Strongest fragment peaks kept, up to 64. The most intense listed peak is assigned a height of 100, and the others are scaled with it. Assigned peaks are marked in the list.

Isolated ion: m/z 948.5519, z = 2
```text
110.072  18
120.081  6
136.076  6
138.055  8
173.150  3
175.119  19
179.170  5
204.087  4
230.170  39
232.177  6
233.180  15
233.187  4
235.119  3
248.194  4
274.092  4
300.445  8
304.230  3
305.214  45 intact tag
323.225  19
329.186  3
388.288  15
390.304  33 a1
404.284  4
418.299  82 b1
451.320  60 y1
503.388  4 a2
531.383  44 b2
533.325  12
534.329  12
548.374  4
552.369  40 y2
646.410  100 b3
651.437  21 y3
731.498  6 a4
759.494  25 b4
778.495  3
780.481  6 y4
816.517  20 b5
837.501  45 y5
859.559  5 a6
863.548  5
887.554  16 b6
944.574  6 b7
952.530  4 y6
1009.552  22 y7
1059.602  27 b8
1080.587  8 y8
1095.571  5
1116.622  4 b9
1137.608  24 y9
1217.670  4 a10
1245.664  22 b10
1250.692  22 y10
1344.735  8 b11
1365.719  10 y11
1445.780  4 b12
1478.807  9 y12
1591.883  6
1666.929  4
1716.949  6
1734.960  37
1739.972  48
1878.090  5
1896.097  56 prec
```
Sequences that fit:
1. (tmtpro)-LLDLGAGDGEVTK(tmtpro) [99%]
Intensity explained: 69%
Bond coverage: 12 of 12
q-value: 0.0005
Protein match: Protein-L-histidine N-pros-methyltransferase (METTL9, Q9H1A3)
Location: 149-161
Protein's organism: Homo sapiens
Residues whose order the peaks leave open: none

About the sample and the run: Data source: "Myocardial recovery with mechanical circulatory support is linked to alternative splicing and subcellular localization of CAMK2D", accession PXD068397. The sample material stems from Homo sapiens. The enzyme used for digestion was trypsin. Data acquired on Q Exactive HF-X. Fragments with a clear isotope pattern were recalculated as singly charged ions.